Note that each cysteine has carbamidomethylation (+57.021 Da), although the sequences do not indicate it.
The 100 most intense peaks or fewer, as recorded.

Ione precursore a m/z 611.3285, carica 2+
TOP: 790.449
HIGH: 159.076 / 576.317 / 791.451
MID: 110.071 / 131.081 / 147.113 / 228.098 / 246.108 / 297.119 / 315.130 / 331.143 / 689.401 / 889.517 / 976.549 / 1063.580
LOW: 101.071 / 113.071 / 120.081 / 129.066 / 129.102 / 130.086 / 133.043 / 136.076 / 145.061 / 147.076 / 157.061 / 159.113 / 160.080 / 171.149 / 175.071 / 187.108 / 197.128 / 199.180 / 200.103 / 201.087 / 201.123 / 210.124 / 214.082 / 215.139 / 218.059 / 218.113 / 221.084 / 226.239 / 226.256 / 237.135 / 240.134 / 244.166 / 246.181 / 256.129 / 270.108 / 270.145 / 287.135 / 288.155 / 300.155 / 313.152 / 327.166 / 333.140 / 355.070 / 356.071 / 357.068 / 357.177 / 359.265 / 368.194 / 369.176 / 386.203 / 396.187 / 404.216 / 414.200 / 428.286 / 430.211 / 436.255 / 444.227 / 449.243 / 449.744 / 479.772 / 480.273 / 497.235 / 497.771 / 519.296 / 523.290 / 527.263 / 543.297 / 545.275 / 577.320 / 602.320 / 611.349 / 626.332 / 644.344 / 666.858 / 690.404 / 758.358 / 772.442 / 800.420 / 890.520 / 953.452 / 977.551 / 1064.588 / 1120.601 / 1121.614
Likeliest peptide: TGSSVTLGCLVK (99%)
Precursor error: -0.8 ppm
Cleavages seen: 11 of 11
Measured neutral mass: 1220.642 Da
Cleavage: one end was not made by the enzyme
Order not fixed by the main ion series: none
Peak labels:
129.102 → y1-H2O
130.086 → y1-NH3
131.081 → a2
133.043 → immonium C(cam)
145.061 → internal-GS
147.076 → internal-SS-CO
147.113 → y1
157.061 → internal-SS-H2O
159.076 → b2
159.113 → internal-SV-CO
160.080 → b2 iso1
175.071 → internal-SS
187.108 → internal-SV
197.128 → internal-TL-H2O
201.123 → internal-VT
215.139 → internal-TL
218.059 → internal-GC
218.113 → a3
228.098 → b3-H2O
246.108 → b3
246.181 → y2
270.145 → internal-SVT-H2O
288.155 → internal-SVT
315.130 → b4-H2O
331.143 → internal-LGC
333.140 → b4
359.265 → y3
414.200 → b5-H2O
430.211 → internal-GCLV
436.255 → y8-H2O++
444.227 → internal-LGCL
479.772 → y9-H2O++
480.273 → y9-H2O++ iso1
519.296 → y4
523.290 → y10-H2O++
576.317 → y5
577.320 → y5 iso1
602.320 → prec-H2O++
689.401 → y6
690.404 → y6 iso1
772.442 → y7-H2O
790.449 → y7
791.451 → y7 iso1
889.517 → y8
890.520 → y8 iso1
976.549 → y9
977.551 → y9 iso1
1063.580 → y10
1064.588 → y10 iso1
1120.601 → y11
1121.614 → y11 iso1

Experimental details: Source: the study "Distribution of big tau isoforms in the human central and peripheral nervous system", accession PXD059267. The sample was taken from Homo sapiens. The peptides come from proteins digested with trypsin. Note that the data were acquired on Orbitrap Exploris 480 with HCD fragmentation.